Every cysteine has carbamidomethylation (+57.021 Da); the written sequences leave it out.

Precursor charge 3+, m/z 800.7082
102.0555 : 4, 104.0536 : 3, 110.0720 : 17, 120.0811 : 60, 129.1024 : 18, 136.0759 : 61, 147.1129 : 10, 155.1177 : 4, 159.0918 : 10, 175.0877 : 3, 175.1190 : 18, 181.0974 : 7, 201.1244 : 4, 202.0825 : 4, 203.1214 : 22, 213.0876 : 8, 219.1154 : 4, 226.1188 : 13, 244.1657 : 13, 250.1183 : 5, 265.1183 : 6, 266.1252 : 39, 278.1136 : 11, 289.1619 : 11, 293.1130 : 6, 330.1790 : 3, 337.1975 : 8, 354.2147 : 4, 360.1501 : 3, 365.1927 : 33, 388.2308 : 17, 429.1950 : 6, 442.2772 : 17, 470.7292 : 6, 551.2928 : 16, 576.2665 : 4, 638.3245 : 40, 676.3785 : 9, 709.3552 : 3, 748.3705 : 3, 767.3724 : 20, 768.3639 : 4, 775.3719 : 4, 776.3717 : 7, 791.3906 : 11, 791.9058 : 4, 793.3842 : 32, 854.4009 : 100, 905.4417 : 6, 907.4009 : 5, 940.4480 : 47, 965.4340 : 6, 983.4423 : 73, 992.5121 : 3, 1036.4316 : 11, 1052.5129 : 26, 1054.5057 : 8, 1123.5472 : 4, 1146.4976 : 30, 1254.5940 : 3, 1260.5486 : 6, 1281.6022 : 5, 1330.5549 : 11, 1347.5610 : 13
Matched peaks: y1 +R 175.1190; y2 +N 289.1619; y3 +V 388.2308; y4 +Y 551.2928; y5 +S 638.3245; y6 +E 767.3724; y7 +S 854.4009; y8 +E 983.4423; y9 +Y 1146.4976; y10 +N 1260.5486; b3 +AGH 266.1252; b4 +V 365.1927; b8 793.3842; b9 +F 940.4480; b9^2 470.7292; y8-H2O 965.4340; y11-NH3 1330.5549; b8-H2O 775.3719; a4 337.1975; int. LS 201.1244; int. SN 202.0825; int. NY-CO 250.1183; int. YE-CO 265.1183; int. NY 278.1136; int. YE 293.1130; int. PTTE 429.1950; int. PTTEF 576.2665; imm. E 102.0555; imm. H 110.0720; imm. F 120.0811; imm. Y 136.0759
What it could be:
1) AGHVPTTEFLSNYESESYVNR - 99%
Modified residues: none; Error: -0.1 ppm; Bond coverage: 14 of 20; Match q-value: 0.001; Protein's organism: Trypanosoma brucei; Measured neutral mass: 2399.103 Da; Termini: one end was not made by the enzyme

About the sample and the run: The biological source of the sample is Trypanosoma brucei. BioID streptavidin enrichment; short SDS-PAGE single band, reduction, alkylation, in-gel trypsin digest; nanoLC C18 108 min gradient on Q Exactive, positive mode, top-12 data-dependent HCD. Sample details: material: cells; time: bloodstream form. The proteins had been digested by trypsin. For these measurements the instrument was Q Exactive. Where isotope peaks gave a fragment's charge, it was converted to its singly charged m/z.